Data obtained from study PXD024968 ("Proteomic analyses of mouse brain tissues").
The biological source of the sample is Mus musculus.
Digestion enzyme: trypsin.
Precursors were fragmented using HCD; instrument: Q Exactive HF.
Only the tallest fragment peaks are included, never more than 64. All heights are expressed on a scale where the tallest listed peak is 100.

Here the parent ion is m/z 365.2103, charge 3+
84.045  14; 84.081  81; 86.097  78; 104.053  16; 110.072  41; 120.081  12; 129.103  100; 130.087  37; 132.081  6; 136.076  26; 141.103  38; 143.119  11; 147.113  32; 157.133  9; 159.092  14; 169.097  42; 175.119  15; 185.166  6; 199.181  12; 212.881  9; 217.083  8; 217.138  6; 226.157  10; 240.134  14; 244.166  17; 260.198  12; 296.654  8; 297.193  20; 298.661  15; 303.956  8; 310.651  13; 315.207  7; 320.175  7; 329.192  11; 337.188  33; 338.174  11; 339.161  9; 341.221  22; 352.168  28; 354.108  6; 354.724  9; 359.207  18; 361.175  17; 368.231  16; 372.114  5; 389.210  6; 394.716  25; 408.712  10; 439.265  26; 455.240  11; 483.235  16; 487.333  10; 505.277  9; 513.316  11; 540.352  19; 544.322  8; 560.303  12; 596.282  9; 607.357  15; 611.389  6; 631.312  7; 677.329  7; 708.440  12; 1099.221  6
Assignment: RYYHTLIK [0.99]
Mods: none
Monoisotopic mass: 1092.6080 Da
Error: +1.0 ppm
Matched intensity: 48%
Cleavages seen: 6 of 7
Residues the ladder does not order: R1-Y2
Interpreted peaks: y1-H2O = 129.10, imm K-NH3 = 84.08, imm L/I = 86.10, imm H = 110.07, y1-NH3 = 130.09, y1 = 147.11, b5-H2O^2+ = 352.17, imm Y = 136.08, y5-H2O^2+ = 297.19, precursor-H2O^3+ = 359.21, b5^2+ = 361.18, b3 = 483.24, b4^2+ = 310.65, y2 = 260.20, a3 = 455.24, b6-H2O^2+ = 408.71, b2 = 320.18, y5 = 611.39